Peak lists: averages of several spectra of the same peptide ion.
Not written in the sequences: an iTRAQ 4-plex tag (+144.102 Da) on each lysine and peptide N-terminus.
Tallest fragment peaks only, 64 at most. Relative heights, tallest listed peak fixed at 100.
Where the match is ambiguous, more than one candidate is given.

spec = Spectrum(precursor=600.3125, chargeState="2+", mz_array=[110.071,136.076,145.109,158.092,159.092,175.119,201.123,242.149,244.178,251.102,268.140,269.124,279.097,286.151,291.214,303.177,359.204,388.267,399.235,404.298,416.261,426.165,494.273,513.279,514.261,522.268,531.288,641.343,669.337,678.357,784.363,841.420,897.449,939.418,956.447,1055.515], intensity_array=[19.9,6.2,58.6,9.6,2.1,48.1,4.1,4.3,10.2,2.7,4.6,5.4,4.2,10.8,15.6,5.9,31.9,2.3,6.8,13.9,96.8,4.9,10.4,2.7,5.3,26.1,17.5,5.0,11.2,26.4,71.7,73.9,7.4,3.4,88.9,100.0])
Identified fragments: [(175.12, "y1"), (303.18, "y2"), (416.26, "y3"), (531.29, "y4"), (678.36, "y5"), (841.42, "y6"), (956.45, "y7"), (244.18, "b1"), (359.20, "b2"), (522.27, "b3"), (669.34, "b4"), (784.36, "b5"), (897.45, "b6"), (158.09, "y1-NH3"), (286.15, "y2-NH3"), (399.24, "y3-NH3"), (513.28, "y4-H2O"), (514.26, "y4-NH3"), (939.42, "y7-NH3"), (494.27, "a3"), (641.34, "a4"), (242.15, "int. LQ"), (251.10, "int. DY-CO"), (279.10, "int. DY"), (426.17, "int. DYF"), (136.08, "imm. Y"), (145.11, "whole tag")]
Peptide: VDYFDLQR
P(correct): 99%
Lower-ranked matches: none found
Modifications: only the fixed ones
Cleavages seen: 7 of 7
Order not shown by the fragments: none

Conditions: Species of origin: Plasmodium falciparum. Fragmentation used: HCD.